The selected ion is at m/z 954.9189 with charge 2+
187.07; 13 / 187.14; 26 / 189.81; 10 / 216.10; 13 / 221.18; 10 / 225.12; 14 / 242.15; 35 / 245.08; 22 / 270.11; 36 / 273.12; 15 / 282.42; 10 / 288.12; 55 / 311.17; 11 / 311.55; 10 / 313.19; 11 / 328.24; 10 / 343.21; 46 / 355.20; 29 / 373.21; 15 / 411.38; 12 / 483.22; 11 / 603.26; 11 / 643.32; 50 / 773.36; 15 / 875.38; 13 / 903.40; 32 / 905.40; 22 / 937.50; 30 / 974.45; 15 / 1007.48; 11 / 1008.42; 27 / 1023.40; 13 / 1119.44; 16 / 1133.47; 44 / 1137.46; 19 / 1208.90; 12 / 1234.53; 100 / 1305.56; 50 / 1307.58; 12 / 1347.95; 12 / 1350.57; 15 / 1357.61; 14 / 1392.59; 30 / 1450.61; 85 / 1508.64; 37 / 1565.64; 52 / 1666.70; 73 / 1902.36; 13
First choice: ADTIGTNVESKEEGSQED (confidence 0.90)
Calculated monoisotopic mass: 1907.8232 Da; Precursor error: +0.0 ppm; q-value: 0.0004; Organism: Saccharomyces cerevisiae; Measured neutral mass: 1907.823 Da; Specificity: one end was not made by the enzyme; Residues the ladder does not order: A1-D2, G5-T6, N7-V8, S10-D18
Peak labels:
187.07: b2
245.08: y2-H2O
270.11: b3-H2O
273.12: int. GTN
288.12: b3
373.21: int. TIGT
1008.42: y9
1119.44: y10-H2O
1137.46: y10
1350.57: y12
1357.61: b13-NH3
1508.64: y14

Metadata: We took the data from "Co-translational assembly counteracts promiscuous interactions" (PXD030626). Sample origin: Saccharomyces cerevisiae. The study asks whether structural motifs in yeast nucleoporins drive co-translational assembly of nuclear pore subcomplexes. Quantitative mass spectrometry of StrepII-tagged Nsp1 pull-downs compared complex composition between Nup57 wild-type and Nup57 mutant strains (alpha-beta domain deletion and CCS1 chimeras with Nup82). The sample was digested using trypsin. The instrument used was Orbitrap Fusion Lumos. Fragment m/z values are singly charged equivalents where a charge could be assigned, and as recorded otherwise.